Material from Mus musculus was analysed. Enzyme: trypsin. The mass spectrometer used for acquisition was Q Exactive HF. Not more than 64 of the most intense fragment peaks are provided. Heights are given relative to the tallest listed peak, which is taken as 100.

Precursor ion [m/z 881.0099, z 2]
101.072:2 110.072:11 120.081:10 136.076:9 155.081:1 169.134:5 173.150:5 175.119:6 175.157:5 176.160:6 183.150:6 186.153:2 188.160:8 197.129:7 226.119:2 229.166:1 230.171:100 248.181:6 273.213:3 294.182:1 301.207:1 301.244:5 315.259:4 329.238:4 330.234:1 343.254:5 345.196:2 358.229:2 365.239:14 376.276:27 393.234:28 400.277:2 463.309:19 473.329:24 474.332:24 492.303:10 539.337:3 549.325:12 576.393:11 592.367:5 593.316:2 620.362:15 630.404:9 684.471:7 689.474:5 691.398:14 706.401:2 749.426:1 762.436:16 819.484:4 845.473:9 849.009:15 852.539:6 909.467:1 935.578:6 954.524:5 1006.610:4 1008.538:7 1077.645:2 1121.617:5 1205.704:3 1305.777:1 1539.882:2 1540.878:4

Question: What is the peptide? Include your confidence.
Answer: (tmt)-YVGAAAM(ox)YLISK(tmt), 99%

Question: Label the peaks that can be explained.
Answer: imm(Y) (136.076), tag ion (230.171), a1 (365.239), y1 (376.276), b1 (393.234), y2 (463.309), b2 (492.303), b3 (549.325), y3 (576.393), a4 (592.367), b4 (620.362), y4 (689.474), b5 (691.398), b6 (762.436), b7-CH4SO (845.473), precursor-CH4SO^2 (849.009), y5 (852.539), b7 (909.467), y6-CH4SO (935.578), y7-CH4SO (1006.610), b8-CH4SO (1008.538), y8-CH4SO (1077.645), b9-CH4SO (1121.617), y10-CH4SO (1205.704)

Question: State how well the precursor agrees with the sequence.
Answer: Taking 881.0047 as the calculated m/z, the error equals +5.9 ppm.

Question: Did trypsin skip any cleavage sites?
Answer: No, none.

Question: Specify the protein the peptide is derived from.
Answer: Prostaglandin E synthase 2 (Ptges2, Q8BWM0), residues 279 to 290.

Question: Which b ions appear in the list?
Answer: b1, b2, b3, b4, b5, b6 and b7.